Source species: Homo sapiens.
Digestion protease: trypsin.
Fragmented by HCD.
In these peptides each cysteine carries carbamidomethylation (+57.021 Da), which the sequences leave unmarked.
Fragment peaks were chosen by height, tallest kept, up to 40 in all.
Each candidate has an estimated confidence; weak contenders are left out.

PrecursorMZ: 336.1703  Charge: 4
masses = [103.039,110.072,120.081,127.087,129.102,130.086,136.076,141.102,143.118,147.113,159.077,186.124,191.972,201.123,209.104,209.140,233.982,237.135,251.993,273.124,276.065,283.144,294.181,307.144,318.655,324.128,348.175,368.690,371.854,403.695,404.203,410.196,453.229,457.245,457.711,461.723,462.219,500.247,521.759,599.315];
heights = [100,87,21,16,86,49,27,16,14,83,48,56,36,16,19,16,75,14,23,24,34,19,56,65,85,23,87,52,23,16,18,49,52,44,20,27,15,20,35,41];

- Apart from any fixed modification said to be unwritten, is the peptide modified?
  No, there is none to report.

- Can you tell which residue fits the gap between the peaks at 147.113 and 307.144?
  The residue matching the gap of 160.031 is cysteine (C) with carbamidomethylation, residue mass 160.031.

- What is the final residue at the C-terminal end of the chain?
  K (lysine).

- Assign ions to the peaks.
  {"147.113": "y1 +K", "307.144": "y2 +C", "403.695": "y6++", "453.229": "y7++ +V", "521.759": "y8++ +H", "348.175": "y8+++", "371.854": "y9+++ +A", "410.196": "y10+++ +D", "129.102": "y1-H2O", "130.086": "y1-NH3", "201.123": "a2", "324.128": "int DAH", "500.247": "int ERVD", "110.072": "Imm-H"}

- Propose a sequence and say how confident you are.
  LDAHVERVDCK - confident

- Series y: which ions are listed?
  y1, y2, y6, y7, y8, y9 and y10.

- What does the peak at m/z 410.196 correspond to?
  m/z 410.196 corresponds to y10+++, i.e. the last 10 residues (DAHVERVDCK), charge 3+.